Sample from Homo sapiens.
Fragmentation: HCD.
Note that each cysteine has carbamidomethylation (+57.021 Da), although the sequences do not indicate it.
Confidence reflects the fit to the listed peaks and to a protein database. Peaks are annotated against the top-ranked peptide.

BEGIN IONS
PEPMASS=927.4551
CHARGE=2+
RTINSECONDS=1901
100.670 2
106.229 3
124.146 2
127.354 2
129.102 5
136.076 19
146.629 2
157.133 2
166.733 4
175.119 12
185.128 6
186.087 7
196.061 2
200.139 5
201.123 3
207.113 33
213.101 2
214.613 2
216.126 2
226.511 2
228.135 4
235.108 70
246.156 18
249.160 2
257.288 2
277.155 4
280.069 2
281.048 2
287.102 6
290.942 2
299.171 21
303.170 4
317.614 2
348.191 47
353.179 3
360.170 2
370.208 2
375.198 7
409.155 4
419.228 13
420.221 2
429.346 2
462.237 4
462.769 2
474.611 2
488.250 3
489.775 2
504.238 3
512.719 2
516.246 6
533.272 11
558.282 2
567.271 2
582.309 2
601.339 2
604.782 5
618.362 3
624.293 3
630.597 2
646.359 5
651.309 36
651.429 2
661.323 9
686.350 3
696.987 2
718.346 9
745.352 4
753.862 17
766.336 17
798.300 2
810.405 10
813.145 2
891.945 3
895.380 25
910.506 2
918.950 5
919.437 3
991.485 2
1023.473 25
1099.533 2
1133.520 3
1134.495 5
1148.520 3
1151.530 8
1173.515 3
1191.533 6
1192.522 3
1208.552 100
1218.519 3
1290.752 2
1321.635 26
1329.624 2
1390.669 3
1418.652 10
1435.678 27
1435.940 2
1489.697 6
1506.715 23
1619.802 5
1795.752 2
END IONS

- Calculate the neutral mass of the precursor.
  1852.896 Da, which is the difference m/z − 1.00728 multiplied by 2.

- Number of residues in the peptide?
  Length: 16 residues.

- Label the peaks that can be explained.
  175.12: y1 +R
246.16: y2 +A
375.20: y3 +E
504.24: y4 +E
651.31: y5 +F
766.34: y6 +D
895.38: y7 +E
1023.47: y8 +K
1151.53: y9 +Q
1208.55: y10 +G
604.78: y10++
1321.64: y11 +I
661.32: y11++
1435.68: y12 +N
718.35: y12++
1506.72: y13 +A
753.86: y13++
1619.80: y14 +L
810.41: y14++
235.11: b2 +AY
348.19: b3 +L
419.23: b4 +A
533.27: b5 +N
646.36: b6 +I
1133.52: y9-H2O
1134.50: y9-NH3
1191.53: y10-NH3
1418.65: y12-NH3
1489.70: y13-NH3
745.35: y13-NH3++
516.25: b5-NH3
686.35: b7-NH3
207.11: a2
618.36: a6
157.13: LA-CO internal
185.13: LA internal
186.09: AN internal
200.14: NI-CO internal
228.14: NI internal
249.16: YL-CO internal
277.16: YL internal
299.17: LAN internal
462.24: YLAN internal
136.08: immonium Y

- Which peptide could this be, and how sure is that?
  1) AYLANIGQKEDFEEAR (very high, 99%)